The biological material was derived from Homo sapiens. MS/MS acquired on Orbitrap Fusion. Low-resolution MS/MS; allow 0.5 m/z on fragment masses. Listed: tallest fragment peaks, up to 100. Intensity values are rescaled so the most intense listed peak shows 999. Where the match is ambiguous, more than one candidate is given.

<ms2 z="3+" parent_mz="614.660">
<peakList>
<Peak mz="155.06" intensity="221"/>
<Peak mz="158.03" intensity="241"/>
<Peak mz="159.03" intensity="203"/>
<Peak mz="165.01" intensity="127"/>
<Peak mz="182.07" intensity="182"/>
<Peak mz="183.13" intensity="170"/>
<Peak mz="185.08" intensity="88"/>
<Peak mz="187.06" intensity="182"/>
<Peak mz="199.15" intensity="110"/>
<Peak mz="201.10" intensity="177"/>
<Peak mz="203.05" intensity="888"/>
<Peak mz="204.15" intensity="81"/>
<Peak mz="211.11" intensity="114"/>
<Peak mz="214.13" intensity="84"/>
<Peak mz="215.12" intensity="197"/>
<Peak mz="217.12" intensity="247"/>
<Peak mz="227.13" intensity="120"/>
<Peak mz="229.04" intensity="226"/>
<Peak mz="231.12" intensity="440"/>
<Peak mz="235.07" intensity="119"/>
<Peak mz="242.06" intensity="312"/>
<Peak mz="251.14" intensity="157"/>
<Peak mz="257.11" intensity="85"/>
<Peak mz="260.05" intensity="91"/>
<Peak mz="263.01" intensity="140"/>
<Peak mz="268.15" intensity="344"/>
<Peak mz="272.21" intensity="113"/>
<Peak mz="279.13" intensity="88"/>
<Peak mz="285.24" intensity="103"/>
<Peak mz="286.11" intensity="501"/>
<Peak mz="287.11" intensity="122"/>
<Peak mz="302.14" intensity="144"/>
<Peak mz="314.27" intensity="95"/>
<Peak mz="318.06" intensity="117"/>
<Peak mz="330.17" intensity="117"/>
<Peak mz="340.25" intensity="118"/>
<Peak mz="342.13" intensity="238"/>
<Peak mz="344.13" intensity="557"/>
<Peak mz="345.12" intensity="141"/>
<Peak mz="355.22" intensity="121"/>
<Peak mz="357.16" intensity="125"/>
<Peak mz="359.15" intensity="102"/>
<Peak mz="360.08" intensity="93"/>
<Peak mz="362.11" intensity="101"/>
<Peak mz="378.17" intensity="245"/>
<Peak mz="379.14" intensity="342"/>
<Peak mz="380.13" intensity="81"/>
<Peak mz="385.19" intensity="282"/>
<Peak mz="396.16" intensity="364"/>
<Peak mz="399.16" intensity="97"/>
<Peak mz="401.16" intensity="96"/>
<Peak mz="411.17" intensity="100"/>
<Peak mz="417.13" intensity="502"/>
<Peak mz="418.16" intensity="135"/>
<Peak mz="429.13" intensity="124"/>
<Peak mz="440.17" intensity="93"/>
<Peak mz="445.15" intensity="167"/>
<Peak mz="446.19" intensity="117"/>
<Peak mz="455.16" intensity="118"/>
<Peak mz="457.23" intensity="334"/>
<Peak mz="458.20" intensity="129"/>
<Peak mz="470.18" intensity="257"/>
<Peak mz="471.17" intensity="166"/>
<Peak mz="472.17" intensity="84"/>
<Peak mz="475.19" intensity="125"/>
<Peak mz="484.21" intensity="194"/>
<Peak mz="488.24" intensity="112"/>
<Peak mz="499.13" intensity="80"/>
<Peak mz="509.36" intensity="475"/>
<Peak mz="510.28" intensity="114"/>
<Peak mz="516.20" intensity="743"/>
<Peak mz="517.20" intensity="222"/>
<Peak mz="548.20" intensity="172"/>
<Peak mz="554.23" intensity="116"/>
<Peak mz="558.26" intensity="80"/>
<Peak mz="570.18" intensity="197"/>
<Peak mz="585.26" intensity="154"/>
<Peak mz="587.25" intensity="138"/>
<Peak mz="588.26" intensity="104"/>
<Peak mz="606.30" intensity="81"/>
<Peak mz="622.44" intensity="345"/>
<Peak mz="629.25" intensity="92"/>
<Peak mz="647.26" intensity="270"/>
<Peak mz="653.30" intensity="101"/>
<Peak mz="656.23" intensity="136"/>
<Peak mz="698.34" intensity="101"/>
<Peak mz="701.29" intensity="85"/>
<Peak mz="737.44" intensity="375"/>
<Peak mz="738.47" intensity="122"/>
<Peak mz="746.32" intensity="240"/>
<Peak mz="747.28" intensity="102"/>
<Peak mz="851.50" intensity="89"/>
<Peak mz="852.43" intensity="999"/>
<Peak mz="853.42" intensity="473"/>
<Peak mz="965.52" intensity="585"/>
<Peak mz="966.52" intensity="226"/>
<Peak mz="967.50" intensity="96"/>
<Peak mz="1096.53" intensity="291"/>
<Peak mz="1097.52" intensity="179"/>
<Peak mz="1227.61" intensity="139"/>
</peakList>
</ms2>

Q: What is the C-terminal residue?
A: Lysine, written K.

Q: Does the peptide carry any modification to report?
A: Yes, this peptide carries a heavy SILAC label on K16.

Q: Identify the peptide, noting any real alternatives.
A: MVVDAVMMLDDLLQLK[+8.0142], probability 99%

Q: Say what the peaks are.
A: [(852.43, "y7"), (203.05, "a2"), (516.20, "b5"), (965.52, "y8"), (417.13, "a4"), (509.36, "y4"), (853.42, "y7 M+1"), (231.12, "b2"), (737.44, "y6"), (396.16, "y3"), (622.44, "y5"), (268.15, "y2"), (1096.53, "y9"), (378.17, "y3-H2O"), (746.32, "b7"), (966.52, "y8 M+1"), (517.20, "b5 M+1"), (155.06, "y1"), (1097.52, "y9 M+1"), (445.15, "b4"), (251.14, "y2-NH3"), (302.14, "a3"), (1227.61, "y10"), (587.25, "a6"), (738.47, "y6 M+1"), (330.17, "b3"), (510.28, "y4 M+1"), (488.24, "a5"), (747.28, "b7 M+1")]